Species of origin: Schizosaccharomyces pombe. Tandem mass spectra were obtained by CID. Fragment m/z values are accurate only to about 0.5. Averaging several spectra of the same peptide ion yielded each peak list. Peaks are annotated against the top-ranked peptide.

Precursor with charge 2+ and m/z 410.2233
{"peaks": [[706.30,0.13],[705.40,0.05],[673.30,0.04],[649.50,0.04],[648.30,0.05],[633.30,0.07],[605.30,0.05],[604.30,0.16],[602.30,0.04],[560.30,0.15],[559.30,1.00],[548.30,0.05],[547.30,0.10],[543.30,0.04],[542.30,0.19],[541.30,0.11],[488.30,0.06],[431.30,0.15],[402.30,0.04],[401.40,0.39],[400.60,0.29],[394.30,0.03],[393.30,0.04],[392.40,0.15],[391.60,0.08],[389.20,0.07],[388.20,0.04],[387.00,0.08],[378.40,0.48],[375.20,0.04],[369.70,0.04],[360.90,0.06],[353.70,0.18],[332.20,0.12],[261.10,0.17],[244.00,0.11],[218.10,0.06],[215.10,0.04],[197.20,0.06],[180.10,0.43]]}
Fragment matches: 559.30 y5, 401.40 prec-H2O++, 542.30 y5-NH3, 353.70 y6++, 261.10 b2, 560.30 y5 isotope, 431.30 y4, 706.30 y6, 332.20 y3, 541.30 y5-H2O, 389.20 b3, 218.10 y2, 488.30 b4, 602.30 b5, 673.30 b6, 543.30 y5-NH3 isotope
Peptide call: LM(ox)QVNAK
Probability correct: 99%
Competing matches: none
Chemical formula: C34H62N10O11S; Intensity explained: 53%; Protein: Switch-activating protein 1 (sap1, P40847); Position in protein: 181-187; Taxon: Schizosaccharomyces pombe